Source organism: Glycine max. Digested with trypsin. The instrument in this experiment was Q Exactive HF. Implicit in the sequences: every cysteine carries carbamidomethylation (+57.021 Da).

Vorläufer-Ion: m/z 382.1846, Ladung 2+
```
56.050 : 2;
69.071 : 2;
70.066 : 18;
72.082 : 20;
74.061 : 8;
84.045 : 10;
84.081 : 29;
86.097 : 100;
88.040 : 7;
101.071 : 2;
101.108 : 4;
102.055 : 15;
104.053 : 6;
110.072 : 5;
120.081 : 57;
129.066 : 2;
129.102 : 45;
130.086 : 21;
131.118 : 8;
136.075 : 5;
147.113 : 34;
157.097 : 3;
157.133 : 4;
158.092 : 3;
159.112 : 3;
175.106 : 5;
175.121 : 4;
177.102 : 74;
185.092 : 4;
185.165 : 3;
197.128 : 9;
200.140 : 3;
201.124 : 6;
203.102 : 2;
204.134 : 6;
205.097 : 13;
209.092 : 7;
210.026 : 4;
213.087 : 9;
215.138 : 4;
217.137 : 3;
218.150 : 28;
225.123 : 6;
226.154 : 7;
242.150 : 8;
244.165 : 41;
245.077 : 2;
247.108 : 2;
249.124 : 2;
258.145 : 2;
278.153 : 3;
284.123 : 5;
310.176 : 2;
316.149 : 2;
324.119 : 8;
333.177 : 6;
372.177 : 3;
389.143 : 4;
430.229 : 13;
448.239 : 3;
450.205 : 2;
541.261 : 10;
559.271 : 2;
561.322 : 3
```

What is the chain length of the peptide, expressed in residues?
Number of residues: 7.

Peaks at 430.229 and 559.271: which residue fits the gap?
Here the gap is 129.042, a match for glutamate (E) with its residue mass of 129.043.

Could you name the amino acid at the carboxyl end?
Lysine (K).

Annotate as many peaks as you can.
147.113 = y1 +K, 218.150 = y2 +A, 333.177 = y3 +D, 430.229 = y4 +P, 559.271 = y5 +E, 205.097 = b2 +GF, 129.102 = y1-H2O, 130.086 = y1-NH3, 200.140 = y2-H2O, 201.124 = y2-NH3, 316.149 = y3-NH3, 541.261 = y5-H2O, 177.102 = a2, 284.123 = PDA internal, 70.066 = immonium P, 84.045 = immonium E-H2O, 84.081 = immonium K-NH3, 88.040 = immonium D, 101.108 = immonium K, 102.055 = immonium E, 120.081 = immonium F

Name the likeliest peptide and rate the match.
GFEPDAK [0.99]

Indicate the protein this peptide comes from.
ornithine carbamoyltransferase (LOC100796780, A0A368UI50), residues 238 to 244; the same sequence is also encoded elsewhere (other genes: 1).

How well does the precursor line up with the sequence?
The error is -0.2 ppm, given a calculated m/z of 382.1847.

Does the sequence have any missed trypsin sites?
Count: 0.

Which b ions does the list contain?
b2.